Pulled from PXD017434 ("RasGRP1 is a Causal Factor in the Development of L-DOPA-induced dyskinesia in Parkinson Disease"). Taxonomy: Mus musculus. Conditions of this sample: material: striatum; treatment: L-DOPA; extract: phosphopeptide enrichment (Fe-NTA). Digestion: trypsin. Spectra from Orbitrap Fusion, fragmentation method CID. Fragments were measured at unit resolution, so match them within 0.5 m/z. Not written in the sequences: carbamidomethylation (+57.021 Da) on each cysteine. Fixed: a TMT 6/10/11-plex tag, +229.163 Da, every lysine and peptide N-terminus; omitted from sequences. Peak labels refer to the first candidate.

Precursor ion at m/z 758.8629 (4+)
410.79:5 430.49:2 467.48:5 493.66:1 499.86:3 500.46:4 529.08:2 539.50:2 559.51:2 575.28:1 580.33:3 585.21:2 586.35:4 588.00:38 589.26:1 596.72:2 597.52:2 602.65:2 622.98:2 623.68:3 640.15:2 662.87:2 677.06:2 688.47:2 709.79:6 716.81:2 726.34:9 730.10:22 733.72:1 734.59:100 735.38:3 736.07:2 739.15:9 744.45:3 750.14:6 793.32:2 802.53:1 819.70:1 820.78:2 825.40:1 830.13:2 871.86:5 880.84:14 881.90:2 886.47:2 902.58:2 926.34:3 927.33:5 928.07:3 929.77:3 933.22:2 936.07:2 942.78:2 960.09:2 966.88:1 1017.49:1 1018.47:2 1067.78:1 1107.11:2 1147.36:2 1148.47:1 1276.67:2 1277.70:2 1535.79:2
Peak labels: 410.79 is y3(2+), 588.00 is y6(2+), 688.47 is b4, 734.59 is precursor-H3PO4(4+), 744.45 is y15(3+), 830.13 is y11-H3PO4(2+), 880.84 is b15-H3PO4(2+), 1018.47 is b8, 1276.67 is b10, 1277.70 is b10 M+1
Peptide call: AEEEGGSEEEGSDRS[+79.9663]PQESKK (confidence 85%); alternatively AEEEGGSEEEGS[+79.9663]DRSPQESKK (confidence 15%)
Mods: phosphorylation on S15; Monoisotopic mass: 3031.4228 Da; Error: -0.1 ppm; Protein's organism: Mus musculus; Precursor neutral mass: 3031.422 Da